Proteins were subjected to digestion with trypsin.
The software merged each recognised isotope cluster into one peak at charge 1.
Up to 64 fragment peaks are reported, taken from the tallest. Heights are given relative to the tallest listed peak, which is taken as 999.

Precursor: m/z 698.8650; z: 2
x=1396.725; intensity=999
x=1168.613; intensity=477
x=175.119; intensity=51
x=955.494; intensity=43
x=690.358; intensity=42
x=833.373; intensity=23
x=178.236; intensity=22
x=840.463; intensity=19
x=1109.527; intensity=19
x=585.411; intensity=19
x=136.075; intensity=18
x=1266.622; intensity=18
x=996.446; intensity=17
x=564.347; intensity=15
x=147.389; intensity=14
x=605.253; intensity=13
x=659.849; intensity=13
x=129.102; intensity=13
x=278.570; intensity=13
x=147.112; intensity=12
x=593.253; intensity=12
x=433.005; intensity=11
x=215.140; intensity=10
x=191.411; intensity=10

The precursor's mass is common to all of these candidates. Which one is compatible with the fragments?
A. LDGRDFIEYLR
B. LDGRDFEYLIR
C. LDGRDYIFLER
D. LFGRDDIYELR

Best fit: B

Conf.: 99%
Peaks accounted for:
imm(Y)	136.075
y(1)	175.119
y(4)	564.347
prec-NH3^2+	690.358
b(7)	833.373
y(6)	840.463
y(7)	955.494
b(8)	996.446
b(9)	1109.527
y(9)	1168.613
y(10)-NH3	1266.622
prec	1396.725